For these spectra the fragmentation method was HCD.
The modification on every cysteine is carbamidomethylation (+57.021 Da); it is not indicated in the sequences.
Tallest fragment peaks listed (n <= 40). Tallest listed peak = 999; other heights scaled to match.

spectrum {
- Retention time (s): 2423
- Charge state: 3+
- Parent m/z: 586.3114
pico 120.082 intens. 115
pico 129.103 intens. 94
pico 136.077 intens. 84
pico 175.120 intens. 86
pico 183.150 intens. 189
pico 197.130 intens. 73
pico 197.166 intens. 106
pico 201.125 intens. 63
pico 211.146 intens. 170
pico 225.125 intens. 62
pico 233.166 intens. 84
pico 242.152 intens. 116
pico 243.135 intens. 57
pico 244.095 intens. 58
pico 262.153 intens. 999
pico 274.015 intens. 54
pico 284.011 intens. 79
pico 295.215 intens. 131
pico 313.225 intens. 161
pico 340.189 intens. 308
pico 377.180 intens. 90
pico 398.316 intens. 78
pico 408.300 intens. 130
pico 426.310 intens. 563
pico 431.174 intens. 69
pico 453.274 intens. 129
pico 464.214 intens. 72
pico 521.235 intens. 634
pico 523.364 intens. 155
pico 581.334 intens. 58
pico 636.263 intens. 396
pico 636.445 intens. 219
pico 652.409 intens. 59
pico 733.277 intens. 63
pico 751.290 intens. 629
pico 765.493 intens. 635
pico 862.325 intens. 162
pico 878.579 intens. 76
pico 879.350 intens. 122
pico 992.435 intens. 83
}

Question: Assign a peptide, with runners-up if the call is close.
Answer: KALLPLELQDDGSDSR
Posterior probability: 99%
Could also be: none

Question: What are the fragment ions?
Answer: 175.120 y(1)+, 183.150 internal LP-CO, 211.146 internal LP, 225.125 internal LE-H2O, 242.152 internal LQ, 243.135 internal LE, 244.095 internal QD, 262.153 y(2)+, 295.215 b(3)-H2O+, 313.225 b(3)+, 340.189 internal PLE, 377.180 y(3)+, 398.316 a(4)+, 408.300 b(4)-H2O+, 426.310 b(4)+, 431.174 y(8)-H2O++, 453.274 internal LPLE, 464.214 y(4)+, 521.235 y(5)+, 523.364 b(5)+, 581.334 internal PLELQ, 636.263 y(6)+, 636.445 b(6)+, 733.277 y(7)-H2O+, 751.290 y(7)+, 765.493 b(7)+, 862.325 y(8)-NH3+, 878.579 b(8)+, 879.350 y(8)+, 992.435 y(9)+

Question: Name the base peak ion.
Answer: Identity of m/z 262.153: y(2)+ - the last 2 residues (SR), charge 1+.